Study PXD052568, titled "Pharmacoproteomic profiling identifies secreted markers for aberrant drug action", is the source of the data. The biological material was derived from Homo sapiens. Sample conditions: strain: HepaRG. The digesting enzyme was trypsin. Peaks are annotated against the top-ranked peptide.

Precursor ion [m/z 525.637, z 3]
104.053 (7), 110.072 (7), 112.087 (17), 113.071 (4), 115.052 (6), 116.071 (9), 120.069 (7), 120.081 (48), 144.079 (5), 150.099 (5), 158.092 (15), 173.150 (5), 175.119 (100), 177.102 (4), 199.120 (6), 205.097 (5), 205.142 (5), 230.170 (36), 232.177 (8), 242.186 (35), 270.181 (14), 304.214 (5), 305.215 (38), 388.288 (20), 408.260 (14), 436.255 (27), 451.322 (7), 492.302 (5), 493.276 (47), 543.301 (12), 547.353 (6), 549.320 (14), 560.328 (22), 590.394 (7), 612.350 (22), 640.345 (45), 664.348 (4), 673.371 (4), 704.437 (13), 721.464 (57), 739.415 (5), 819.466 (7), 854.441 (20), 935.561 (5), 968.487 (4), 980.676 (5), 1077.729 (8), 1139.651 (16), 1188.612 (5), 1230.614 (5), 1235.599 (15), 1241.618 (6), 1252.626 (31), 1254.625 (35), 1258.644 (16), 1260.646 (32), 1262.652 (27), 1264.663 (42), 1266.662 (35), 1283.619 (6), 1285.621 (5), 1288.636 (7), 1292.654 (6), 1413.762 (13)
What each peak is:
y1+ +R 175.119
y2++ +K[TMTpro] 304.214
y3+ +N 721.464
y5+ +VD 935.561
y7+ +GF 1139.651
b1+ +[TMTpro]-M 436.255
b2+ +G 493.276
b3+ +F 640.345
b4+ +V 739.415
b5+ +D 854.441
b6+ +N 968.487
y1-NH3+ 158.092
y2-NH3+ 590.394
y3-NH3+ 704.437
y4-NH3+ 819.466
a1+ 408.260
a3+ 612.350
int. GF-CO 177.102
int. GF 205.097
int. NK[TMTpro] 547.353
imm. M 104.053
imm. R-NH3 112.087
imm. F 120.081
whole tag 305.215
ID: [TMTpro]-MGFVDNK[TMTpro]R 0.99
Chemical formula: C57[13C]14H117N15[15N]4O18S; Calculated monoisotopic mass: 1573.8896 Da; Matched intensity: 50%; Bond coverage: 7 of 7; Residues the ladder does not order: none